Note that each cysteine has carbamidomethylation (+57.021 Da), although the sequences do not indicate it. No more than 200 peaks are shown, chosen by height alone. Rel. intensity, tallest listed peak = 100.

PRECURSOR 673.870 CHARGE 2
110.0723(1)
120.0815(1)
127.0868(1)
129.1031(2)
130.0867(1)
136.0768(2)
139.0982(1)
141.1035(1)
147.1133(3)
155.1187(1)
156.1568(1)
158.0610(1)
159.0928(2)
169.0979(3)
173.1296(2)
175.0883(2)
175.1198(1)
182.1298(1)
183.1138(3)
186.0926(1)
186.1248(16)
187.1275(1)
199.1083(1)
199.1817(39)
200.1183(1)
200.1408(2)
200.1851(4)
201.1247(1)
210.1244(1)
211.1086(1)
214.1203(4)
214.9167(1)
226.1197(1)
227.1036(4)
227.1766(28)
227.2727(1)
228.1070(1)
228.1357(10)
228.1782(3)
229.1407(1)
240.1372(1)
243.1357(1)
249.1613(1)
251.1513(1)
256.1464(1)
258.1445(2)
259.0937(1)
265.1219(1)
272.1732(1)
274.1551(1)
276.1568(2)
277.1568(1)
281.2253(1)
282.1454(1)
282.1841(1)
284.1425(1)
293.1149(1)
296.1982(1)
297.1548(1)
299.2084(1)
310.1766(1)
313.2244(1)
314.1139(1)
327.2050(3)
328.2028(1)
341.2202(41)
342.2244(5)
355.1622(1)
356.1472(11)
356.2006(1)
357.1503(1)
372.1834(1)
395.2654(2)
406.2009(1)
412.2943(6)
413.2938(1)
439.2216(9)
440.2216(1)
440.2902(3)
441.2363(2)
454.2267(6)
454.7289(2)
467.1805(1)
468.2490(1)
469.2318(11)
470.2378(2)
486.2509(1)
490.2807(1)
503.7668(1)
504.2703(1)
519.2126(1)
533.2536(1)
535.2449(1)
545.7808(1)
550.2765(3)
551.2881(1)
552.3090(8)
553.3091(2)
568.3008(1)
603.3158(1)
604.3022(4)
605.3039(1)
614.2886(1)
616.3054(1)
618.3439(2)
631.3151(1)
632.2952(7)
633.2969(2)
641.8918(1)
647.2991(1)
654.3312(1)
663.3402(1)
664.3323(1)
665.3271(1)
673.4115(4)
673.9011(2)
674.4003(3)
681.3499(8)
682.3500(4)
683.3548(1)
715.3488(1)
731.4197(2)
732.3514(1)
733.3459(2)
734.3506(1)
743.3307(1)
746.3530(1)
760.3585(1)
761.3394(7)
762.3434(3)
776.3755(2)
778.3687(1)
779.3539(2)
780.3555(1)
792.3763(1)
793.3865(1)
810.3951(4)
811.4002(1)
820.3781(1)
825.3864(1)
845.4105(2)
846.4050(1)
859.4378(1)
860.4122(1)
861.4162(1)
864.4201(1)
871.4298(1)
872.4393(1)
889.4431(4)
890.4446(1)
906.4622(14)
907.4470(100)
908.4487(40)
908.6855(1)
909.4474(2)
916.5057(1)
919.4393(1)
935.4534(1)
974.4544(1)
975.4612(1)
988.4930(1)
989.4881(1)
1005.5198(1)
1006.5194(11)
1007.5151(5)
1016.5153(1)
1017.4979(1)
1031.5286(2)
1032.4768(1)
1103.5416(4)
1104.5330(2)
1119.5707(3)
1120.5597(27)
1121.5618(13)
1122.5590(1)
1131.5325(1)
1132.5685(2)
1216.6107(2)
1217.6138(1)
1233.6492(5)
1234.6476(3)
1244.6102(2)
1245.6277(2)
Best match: ILNVPQ(+0.98)ELYEK, 99%
Theoretical neutral mass: 1345.7129 Da | Explained intensity: 78% | Bonds covered: 10 of 10 | Source protein: Acetyl-CoA carboxylase 1 (ACACA, Q13085) | Position in protein: 278-288 | Species: Homo sapiens | Precursor neutral mass: 1345.725 Da | Order taken from the database: none
Peak annotations: 147.11 = y1, 276.16 = y2, 439.22 = y3, 552.31 = y4, 681.35 = y5, 810.40 = y6, 907.45 = y7, 454.23 = y7++, 1006.52 = y8, 503.77 = y8++, 1120.56 = y9, 1233.65 = y10, 227.18 = b2, 341.22 = b3, 440.29 = b4, 129.10 = y1-H2O, 130.09 = y1-NH3, 258.14 = y2-H2O, 663.34 = y5-H2O, 792.38 = y6-H2O, 889.44 = y7-H2O, 1103.54 = y9-NH3, 1216.61 = y10-NH3, 199.18 = a2, 313.22 = a3, 412.29 = a4, 186.12 = internal NV-CO, 199.11 = internal PQ(+0.98)-CO, 200.14 = internal LN-CO, 214.12 = internal NV, 227.10 = internal PQ(+0.98), 228.14 = internal LN, 243.14 = internal EL, 249.16 = internal LY-CO, 259.09 = internal Q(+0.98)E, 265.12 = internal YE-CO, 277.16 = internal LY, 293.11 = internal YE, 327.21 = internal LNV, 356.15 = internal PQ(+0.98)E, 406.20 = internal ELY, 469.23 = internal PQ(+0.98)EL, 535.24 = internal Q(+0.98)ELY, 632.30 = internal PQ(+0.98)ELY, 761.34 = internal PQ(+0.98)ELYE, 136.08 = imm. Y, 187.13 = internal NV-CO isotope, 200.19 = a2 isotope, 228.11 = internal PQ(+0.98) isotope, 229.14 = internal LN isotope, 342.22 = b3 isotope, 357.15 = internal PQ(+0.98)E isotope, 413.29 = a4 isotope, 440.22 = y3 isotope, 454.73 = y7++ isotope, 470.24 = internal PQ(+0.98)EL isotope, 504.27 = y8++ isotope, 553.31 = y4 isotope, 633.30 = internal PQ(+0.98)ELY isotope, 682.35 = y5 isotope, 683.35 = y5 2nd isotope, 762.34 = internal PQ(+0.98)ELYE isotope, 793.39 = y6-H2O isotope, 811.40 = y6 isotope, 890.44 = y7-H2O isotope, 908.45 = y7 isotope, 909.45 = y7 2nd isotope, 1007.52 = y8 isotope, 1121.56 = y9 isotope, 1122.56 = y9 2nd isotope, 1217.61 = y10-NH3 isotope, 1234.65 = y10 isotope

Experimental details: Sample organism: Homo sapiens. Conditions of this sample: material: RNA pull-down eluate; treatment: bait: biotinylated antisense HILPS RNA (control). Proteolysis was carried out with trypsin. The mass spectrometer used was Q Exactive, with HCD as the fragmentation method.